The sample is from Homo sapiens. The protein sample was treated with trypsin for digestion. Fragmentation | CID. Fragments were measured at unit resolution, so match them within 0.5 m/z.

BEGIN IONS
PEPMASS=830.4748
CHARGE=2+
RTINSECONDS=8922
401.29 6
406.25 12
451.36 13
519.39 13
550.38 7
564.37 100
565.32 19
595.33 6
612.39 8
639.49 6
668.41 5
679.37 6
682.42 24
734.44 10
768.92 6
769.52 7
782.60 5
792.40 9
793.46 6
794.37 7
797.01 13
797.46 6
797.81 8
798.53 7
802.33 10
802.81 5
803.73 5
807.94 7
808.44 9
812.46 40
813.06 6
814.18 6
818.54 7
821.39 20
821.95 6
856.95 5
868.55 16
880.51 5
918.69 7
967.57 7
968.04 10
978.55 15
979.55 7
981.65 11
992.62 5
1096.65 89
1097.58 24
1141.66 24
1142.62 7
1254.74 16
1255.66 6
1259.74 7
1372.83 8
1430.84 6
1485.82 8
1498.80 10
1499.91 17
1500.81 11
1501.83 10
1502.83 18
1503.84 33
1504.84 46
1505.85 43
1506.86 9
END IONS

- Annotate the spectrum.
  y3 = 401.29 | b1 = 406.25 | b2 = 519.39 | y4 = 564.37 | y4 isotope = 565.32 | y5 = 679.37 | b3 = 682.42 | y6 = 792.40 | parent-H2O++ = 821.39 | b4 = 868.55 | y7 = 978.55 | y7 isotope = 979.55 | b5 = 981.65 | b6 = 1096.65 | b6 isotope = 1097.58 | y8 = 1141.66 | y8 isotope = 1142.62 | y9 = 1254.74 | y9 isotope = 1255.66 | b7 = 1259.74 | b8 = 1372.83 | b9 = 1485.82

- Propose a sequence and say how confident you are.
  [TMTpro]-TIYWIDYIIR
Reliability: 99%

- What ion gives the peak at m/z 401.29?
  The ion y3 accounts for m/z 401.29: the last 3 residues (IIR), charge 1+.

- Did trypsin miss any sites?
  There are none.

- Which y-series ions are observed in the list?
  y3, y4, y5, y6, y7, y8 and y9.